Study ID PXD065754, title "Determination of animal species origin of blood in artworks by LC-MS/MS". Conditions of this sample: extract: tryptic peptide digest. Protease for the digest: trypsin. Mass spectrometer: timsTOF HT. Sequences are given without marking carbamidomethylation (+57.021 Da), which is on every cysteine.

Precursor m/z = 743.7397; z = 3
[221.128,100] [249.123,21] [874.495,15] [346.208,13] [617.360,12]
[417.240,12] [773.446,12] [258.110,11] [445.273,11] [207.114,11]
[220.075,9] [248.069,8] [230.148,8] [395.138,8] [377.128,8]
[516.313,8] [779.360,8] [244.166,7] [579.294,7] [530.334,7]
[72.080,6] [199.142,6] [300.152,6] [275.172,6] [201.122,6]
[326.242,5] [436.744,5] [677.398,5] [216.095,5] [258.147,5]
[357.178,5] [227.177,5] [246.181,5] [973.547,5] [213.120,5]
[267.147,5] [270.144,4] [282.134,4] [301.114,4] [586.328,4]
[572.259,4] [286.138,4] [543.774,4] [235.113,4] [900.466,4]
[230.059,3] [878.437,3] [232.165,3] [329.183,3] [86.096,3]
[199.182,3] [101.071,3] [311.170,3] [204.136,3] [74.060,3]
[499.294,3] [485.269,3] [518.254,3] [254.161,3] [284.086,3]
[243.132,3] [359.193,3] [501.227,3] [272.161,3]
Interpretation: TKEQVTNVGEAVVTGVTAVAQK - 0.99
Chemical formula: C95H165N27O34
Backbone bonds with an ion: 14 of 21
Residues the ladder does not order: T1-K2, Q4-V5, T6-V8, G9-E10, G15-V16
Assignments:
74.060	y1++
275.172	y2
346.208	y3
445.273	y4
516.313	y5
617.360	y6
773.446	y8
874.495	y9
230.148	b2
359.193	b3
586.328	b5
900.466	b8
543.774	b10++
579.294	b11++
258.147	y2-NH3
329.183	y3-NH3
499.294	y5-NH3
213.120	b2-NH3
258.110	int. GEA
272.161	int. VTA
286.138	int. VGE
357.178	int. EQV
485.269	int. KEQV
72.080	imm(V)
101.071	imm(Q)